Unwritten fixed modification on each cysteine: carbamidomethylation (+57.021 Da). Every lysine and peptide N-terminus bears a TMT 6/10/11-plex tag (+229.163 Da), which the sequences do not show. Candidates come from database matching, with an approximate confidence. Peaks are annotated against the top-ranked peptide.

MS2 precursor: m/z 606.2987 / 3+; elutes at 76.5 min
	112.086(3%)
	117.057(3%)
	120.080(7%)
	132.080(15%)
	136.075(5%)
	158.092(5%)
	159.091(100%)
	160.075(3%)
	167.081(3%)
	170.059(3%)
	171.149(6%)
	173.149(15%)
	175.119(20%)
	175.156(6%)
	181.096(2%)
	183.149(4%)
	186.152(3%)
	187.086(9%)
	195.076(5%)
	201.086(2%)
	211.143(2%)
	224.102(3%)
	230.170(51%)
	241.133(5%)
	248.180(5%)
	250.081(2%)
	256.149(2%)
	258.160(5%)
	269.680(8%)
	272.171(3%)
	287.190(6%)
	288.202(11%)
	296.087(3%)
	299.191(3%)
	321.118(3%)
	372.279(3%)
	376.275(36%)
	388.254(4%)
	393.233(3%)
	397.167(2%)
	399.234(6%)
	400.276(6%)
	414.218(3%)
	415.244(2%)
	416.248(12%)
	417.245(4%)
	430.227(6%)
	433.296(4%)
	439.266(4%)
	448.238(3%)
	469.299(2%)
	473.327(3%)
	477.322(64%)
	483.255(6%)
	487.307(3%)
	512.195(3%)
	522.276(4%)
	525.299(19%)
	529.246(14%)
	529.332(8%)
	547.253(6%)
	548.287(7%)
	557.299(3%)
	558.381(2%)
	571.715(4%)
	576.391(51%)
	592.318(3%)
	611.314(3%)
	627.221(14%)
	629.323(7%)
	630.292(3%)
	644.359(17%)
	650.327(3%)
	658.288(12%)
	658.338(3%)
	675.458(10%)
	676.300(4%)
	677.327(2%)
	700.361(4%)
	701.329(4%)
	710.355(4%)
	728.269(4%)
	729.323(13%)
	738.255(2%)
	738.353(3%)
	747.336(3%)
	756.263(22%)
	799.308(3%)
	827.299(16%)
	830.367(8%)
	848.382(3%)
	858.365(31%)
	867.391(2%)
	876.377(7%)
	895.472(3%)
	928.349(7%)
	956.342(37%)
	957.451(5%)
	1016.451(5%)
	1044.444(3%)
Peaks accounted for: {"imm. W": 159.091, "y2": 477.322, "intact tag": 230.170, "y3": 576.391, "b6": 956.342, "y1": 376.275, "b6-H3PO4": 858.365, "b4": 756.263, "b5": 827.299, "b3-H3PO4": 529.246, "b3": 627.221, "b5-H3PO4": 729.323, "b4-H3PO4": 658.288, "y4": 675.458, "a6": 928.349, "a4": 728.269, "b2-H3PO4": 414.218, "b7-H3PO4": 1044.444, "a5": 799.308, "b2": 512.195, "b1": 397.167, "y3-H2O": 558.381, "int. EA": 201.086, "b4-H2O": 738.255}
Putative peptide: S(+79.97)DDEAEWVVTK
Estimated confidence: almost certain
Monoisotopic mass: 1815.8698 Da | Precursor mass error: +2.5 ppm | Matched intensity: 56% | Cleavages seen: 10 of 10 | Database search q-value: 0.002 | From protein: EH domain-containing protein 2 (EHD2, Q9NZN4) | Peptide ends: one end was not made by the enzyme

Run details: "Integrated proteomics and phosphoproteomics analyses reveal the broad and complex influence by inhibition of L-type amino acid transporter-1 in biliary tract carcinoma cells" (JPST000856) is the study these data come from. The specimen is from Homo sapiens. Experimental condition: strain: HuCCT1; material: biliary tract cancer cells; extract: IMAC phosphopeptide enrichment. Proteins were digested with trypsin. The measurements were made on Q Exactive.